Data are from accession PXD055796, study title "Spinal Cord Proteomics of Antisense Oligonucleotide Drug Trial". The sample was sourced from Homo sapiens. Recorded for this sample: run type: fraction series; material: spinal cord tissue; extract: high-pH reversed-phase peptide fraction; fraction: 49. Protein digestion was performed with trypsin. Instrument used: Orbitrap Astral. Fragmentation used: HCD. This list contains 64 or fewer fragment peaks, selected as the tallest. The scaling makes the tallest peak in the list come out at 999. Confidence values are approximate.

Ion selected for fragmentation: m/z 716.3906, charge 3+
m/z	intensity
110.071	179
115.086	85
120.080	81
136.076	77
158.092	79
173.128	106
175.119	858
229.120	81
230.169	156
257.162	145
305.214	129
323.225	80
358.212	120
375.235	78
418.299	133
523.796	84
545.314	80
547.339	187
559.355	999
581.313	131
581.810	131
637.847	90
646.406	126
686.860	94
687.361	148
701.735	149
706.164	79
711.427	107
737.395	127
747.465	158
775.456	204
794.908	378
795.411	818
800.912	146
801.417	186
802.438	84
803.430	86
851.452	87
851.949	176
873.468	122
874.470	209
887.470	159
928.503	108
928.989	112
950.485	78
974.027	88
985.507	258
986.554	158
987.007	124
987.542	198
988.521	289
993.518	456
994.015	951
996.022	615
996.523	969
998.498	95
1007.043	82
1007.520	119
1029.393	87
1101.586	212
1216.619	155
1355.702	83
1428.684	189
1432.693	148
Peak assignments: 175.119 y1 +R, 375.235 y3 +TV, 559.355 y5 +LA, 802.438 y7 +QD, 873.468 y8 +A, 986.554 y9 +L, 1101.586 y10 +N(deam), 1216.619 y11 +D, 686.860 y12 2+ +R, 800.912 y14 2+ +VE, 418.299 b1 +(tmtpro)-L, 547.339 b2 +E, 646.406 b3 +V, 775.456 b4 +E, 523.796 b6 2+ +RD, 581.313 b7 2+ +N(deam), 637.847 b8 2+ +L, 737.395 b10 2+ +AQ, 794.908 b11 2+ +D, 851.452 b12 2+ +L, 158.092 y1-NH3, 257.162 y2-NH3, 358.212 y3-NH3, 1355.702 y12-NH3, 928.989 b14-NH3 2+, 305.214 intact tag, 581.810 b7 2+ M+1, 687.361 y12 2+ M+1, 801.417 y14 2+ M+1, 851.949 b12 2+ M+1
Leading candidate: (tmtpro)-LEVERDN(deam)LAQDLATVR (0.98)
Mods: a TMTpro tag on the N-terminus and deamidation on N7
Molecular formula: C85[13C]7H156N24[15N]2O32
Monoisotopic mass: 2146.1555 Da
Precursor error: -2.6 ppm
Matched intensity: 43%
Bonds covered: 14 of 15
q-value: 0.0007
Source protein: Glial fibrillary acidic protein (GFAP, P14136)
Position in protein: 137-152
Precursor neutral mass: 2146.150 Da